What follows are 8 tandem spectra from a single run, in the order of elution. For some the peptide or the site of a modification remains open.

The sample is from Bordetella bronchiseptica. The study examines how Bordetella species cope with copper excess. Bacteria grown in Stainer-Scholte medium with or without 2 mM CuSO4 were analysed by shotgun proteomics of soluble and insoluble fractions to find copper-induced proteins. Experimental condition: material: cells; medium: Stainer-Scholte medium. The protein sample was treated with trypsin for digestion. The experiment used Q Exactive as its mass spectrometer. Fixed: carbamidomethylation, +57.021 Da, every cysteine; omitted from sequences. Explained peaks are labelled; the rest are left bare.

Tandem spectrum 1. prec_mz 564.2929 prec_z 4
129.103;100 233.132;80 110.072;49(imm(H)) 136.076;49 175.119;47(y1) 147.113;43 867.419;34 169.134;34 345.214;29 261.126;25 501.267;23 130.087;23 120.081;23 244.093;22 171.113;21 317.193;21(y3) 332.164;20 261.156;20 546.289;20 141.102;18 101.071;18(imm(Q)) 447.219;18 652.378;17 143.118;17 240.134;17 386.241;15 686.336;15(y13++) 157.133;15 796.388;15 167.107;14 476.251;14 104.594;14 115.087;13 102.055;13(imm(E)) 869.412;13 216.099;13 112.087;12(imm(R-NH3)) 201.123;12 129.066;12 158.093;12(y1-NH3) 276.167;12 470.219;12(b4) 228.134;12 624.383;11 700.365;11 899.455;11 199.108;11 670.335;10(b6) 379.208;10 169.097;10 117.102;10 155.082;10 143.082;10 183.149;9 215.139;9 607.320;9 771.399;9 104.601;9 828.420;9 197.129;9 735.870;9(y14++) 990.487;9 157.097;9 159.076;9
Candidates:
#1 KM[Oxidation]GHVTIVAATPEQARDDAAR picked at isotope +1: 0.90
Formula: C93H157N31O32S
Explained intensity: 18%
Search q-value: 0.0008
Protein's organism: Bordetella bronchiseptica

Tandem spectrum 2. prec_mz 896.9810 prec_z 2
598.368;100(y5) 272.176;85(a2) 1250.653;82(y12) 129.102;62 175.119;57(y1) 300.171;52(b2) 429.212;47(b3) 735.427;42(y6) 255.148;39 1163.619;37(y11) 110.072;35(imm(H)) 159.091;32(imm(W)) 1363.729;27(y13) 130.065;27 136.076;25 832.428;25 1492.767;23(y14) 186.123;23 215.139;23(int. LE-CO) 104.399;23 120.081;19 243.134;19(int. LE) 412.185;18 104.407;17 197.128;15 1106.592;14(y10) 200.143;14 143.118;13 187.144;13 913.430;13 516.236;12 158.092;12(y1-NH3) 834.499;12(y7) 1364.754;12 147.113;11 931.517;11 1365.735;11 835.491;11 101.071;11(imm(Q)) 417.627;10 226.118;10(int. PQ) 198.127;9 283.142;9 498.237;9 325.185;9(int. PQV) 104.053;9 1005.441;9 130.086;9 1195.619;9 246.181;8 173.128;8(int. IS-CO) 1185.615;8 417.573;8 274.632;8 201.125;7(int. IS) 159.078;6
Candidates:
#1 WLEISGSGQVHPQVVR picked at isotope +1: 0.99
Formula: C80H126N24O23
Explained intensity: 59%
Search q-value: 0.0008
Protein's organism: Bordetella bronchiseptica

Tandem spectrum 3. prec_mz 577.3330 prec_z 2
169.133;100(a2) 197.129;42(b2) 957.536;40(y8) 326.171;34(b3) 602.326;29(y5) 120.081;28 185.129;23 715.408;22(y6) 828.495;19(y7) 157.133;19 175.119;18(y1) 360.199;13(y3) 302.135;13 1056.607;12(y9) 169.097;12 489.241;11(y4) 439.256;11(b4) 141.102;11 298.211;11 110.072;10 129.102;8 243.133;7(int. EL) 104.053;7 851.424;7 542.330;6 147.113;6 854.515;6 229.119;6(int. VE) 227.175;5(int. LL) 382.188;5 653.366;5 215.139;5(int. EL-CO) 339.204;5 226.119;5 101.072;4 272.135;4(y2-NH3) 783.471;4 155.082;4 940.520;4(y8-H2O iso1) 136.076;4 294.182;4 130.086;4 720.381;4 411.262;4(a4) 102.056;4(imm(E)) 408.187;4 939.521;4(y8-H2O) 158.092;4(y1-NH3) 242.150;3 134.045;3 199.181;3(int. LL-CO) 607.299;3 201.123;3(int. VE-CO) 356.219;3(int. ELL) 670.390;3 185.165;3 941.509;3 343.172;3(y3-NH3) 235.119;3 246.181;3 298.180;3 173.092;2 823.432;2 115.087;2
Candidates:
#1 PVELLLEANR: 0.99
Formula: C51H88N14O16
Explained intensity: 62%
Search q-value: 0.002
Protein's organism: Bordetella bronchiseptica

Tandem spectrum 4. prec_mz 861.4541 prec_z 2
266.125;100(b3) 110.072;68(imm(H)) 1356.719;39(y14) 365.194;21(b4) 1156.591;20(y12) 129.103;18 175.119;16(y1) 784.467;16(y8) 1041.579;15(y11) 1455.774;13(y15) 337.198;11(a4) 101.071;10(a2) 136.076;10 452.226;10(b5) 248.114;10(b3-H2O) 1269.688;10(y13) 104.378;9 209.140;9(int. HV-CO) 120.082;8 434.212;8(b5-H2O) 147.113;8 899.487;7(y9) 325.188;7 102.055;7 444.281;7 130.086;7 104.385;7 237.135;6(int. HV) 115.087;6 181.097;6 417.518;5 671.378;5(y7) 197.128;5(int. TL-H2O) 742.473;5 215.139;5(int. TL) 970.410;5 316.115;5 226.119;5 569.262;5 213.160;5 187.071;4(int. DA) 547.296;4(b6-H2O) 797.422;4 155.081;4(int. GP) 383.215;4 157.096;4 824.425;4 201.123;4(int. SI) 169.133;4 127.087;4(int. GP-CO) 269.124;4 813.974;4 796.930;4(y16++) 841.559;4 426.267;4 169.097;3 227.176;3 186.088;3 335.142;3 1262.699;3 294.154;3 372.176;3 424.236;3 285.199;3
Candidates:
#1 AGHVSIDAADLGATLGPR picked at isotope +1: 0.99
Formula: C73H121N23O25
Explained intensity: 68%
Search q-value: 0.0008
Protein's organism: Bordetella bronchiseptica

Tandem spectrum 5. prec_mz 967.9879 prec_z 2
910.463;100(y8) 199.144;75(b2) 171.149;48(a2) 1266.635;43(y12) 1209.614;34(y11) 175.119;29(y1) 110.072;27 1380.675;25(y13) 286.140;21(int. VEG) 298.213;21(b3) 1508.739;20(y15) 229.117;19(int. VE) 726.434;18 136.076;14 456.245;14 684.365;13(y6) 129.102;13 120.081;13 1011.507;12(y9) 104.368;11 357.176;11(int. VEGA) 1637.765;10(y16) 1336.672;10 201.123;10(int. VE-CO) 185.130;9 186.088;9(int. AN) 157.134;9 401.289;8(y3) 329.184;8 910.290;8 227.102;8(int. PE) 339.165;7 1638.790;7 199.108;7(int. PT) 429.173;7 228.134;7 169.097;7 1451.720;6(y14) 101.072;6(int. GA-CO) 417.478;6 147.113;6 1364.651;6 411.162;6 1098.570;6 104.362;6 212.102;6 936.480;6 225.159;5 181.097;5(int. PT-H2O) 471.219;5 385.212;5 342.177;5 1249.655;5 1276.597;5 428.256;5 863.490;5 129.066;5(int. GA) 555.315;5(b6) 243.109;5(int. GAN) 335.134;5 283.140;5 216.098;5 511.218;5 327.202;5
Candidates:
#1 VVVEGANGPTTPEAD[Dehydrated]DILR: 0.45
#2 VVVEGANGPTTPEADD[Dehydrated]ILR: 0.45
The doubt is over which residue is modified.
Protein's organism: Bordetella bronchiseptica

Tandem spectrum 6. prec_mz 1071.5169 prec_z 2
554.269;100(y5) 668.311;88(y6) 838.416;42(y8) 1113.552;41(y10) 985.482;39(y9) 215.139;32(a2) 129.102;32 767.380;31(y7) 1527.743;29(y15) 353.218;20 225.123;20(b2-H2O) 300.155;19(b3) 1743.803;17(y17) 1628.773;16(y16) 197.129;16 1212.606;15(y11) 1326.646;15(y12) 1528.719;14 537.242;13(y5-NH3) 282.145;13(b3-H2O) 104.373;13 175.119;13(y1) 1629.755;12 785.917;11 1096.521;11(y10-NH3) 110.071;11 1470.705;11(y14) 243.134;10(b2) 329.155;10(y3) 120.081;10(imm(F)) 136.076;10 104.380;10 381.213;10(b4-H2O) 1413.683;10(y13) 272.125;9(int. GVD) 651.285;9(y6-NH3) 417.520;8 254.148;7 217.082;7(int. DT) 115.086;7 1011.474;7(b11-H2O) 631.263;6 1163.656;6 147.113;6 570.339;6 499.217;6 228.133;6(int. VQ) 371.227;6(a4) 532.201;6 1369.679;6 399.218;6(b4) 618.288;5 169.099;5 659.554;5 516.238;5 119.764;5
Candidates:
#1 EIGVDTGGSNVQFAVNPQN[Ammonia-loss]GR: 0.70
#2 another sequence or form: 0.30

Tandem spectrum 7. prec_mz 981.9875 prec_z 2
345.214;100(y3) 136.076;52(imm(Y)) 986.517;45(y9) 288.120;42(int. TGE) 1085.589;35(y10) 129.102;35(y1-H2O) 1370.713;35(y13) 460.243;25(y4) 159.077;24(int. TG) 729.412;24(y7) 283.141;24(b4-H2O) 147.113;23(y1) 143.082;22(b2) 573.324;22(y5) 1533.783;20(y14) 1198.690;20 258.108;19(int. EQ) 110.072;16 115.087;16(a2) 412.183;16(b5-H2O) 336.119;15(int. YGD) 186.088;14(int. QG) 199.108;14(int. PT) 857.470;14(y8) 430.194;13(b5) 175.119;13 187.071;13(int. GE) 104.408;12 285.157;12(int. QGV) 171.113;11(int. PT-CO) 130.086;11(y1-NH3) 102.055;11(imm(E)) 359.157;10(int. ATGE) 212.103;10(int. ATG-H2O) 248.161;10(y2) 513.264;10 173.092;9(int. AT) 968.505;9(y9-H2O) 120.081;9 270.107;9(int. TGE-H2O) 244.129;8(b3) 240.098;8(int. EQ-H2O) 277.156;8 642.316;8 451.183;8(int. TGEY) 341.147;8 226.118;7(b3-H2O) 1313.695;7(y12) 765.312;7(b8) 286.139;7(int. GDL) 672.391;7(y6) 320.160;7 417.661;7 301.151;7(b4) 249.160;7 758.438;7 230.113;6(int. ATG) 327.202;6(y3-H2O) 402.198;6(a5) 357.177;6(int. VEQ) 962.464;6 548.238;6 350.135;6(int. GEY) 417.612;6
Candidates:
#1 AATGEYGDLVEQGVLDPTK: 0.99
Formula: C85H135N21O32
Explained intensity: 85%
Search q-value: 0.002
Protein's organism: Bordetella bronchiseptica

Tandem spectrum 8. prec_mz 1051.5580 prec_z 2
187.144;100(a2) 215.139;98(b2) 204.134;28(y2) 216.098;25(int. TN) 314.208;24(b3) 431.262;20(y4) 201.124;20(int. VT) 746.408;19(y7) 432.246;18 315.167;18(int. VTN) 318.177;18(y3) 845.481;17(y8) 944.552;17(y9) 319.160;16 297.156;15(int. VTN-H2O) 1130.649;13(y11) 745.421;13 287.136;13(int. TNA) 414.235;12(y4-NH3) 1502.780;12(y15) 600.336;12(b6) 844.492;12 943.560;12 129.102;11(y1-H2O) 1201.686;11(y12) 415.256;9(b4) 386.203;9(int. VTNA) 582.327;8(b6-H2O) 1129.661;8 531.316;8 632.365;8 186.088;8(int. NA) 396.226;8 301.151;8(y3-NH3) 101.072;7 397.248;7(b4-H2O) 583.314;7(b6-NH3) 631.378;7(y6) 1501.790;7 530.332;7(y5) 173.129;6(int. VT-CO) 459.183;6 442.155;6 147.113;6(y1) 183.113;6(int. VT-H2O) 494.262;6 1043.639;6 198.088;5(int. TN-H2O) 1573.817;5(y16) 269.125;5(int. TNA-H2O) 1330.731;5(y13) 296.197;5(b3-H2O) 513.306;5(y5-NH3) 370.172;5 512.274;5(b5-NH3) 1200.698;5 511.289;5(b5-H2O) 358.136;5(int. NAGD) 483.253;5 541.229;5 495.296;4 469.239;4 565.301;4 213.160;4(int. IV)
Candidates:
#1 TIVTNAGDEASVVVN[Deamidated]TVLNGK: 0.50
#2 TIVTNAGDEASVVVNTVLN[Deamidated]GK: 0.30
#3 TIVTNAGDEASVVVNTVLNGK picked at isotope +1: 0.10
Either deamidation, or the instrument picked a heavier isotope.
Protein's organism: Bordetella bronchiseptica